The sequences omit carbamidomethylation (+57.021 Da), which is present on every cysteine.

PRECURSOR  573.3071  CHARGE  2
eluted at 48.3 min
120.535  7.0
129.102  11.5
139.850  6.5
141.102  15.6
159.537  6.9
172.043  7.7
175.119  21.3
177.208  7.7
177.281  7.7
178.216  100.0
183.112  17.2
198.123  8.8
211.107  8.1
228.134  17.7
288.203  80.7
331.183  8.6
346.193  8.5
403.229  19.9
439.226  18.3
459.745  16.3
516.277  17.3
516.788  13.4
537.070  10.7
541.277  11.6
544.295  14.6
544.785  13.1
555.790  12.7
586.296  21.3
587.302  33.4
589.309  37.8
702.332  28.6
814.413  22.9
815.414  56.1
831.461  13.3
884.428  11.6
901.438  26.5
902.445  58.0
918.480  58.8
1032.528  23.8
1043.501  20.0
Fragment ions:
mz,ion
175.12,y1 +R
288.20,y2 +L
403.23,y3 +D
589.31,y4 +W
918.48,y6 +SK(gg)
459.75,y6(2+)
1032.53,y7 +N
228.13,b2 +LN
814.41,y5-17
211.11,b2-17
Interpretation: LNSK(gg)WDLR (prob. 0.99)
Calculated mass: 1144.5989 Da; Precursor error: +0.6 ppm; Explained intensity: 34%; Cleavages seen: 6 of 7; Source protein: T-complex protein 1 subunit theta (CCT8, P50990); Species: Homo sapiens

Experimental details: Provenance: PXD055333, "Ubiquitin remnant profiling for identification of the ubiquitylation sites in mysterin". The sample was obtained from Homo sapiens. Sample details: strain: HEK293T; material: cells; genotype: mysterin RZ finger mutant (H4509A) overexpression; extract: K-ε-GG ubiquitin remnant peptide enrichment. The protease used was trypsin. The instrument in this experiment was Orbitrap Fusion Lumos; ions were fragmented by HCD.